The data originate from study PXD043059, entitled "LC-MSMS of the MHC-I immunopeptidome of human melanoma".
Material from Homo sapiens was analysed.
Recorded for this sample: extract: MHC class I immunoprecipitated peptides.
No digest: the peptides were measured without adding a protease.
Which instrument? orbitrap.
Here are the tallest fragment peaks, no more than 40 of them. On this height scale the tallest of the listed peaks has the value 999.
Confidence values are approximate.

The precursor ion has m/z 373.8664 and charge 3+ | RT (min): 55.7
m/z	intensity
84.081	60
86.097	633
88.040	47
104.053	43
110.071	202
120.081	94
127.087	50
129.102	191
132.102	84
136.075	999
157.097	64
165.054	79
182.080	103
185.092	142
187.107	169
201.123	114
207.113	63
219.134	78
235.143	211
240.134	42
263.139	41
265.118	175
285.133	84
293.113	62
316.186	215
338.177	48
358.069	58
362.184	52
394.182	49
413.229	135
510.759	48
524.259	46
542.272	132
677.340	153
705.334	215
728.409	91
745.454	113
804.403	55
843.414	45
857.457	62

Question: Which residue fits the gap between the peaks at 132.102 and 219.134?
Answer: The interval measures 87.032 and matches serine (S), residue mass 87.032.

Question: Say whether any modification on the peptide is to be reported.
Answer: None to report.

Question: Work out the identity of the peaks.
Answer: 132.102: y1 +I, 219.134: y2 +S, 316.186: y3 +P, 728.409: y6 +KFH, 857.457: y7 +E, 510.759: y8^2+ +Y, 263.139: b2 +VY, 804.403: b6, 201.123: y2-H2O, 235.143: a2, 157.097: int PS-CO, 185.092: int PS, 265.118: int YE-CO, 285.133: int FH, 293.113: int YE, 413.229: int KFH, 542.272: int EKFH, 84.081: imm(K-NH3), 86.097: imm(L/I), 110.071: imm(H), 120.081: imm(F), 136.075: imm(Y)

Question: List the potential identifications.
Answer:
1) VYEKFHPSI 99%

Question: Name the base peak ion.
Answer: That peak, m/z 136.075, is imm(Y): the immonium ion of tyrosine.

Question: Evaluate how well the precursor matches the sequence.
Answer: Calculated m/z 373.8660 implies an error of +1.2 ppm.

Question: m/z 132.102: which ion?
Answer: The identity of the m/z 132.102 peak is y1: the last residue (I), charge 1+.

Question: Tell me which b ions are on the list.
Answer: b2 and b6.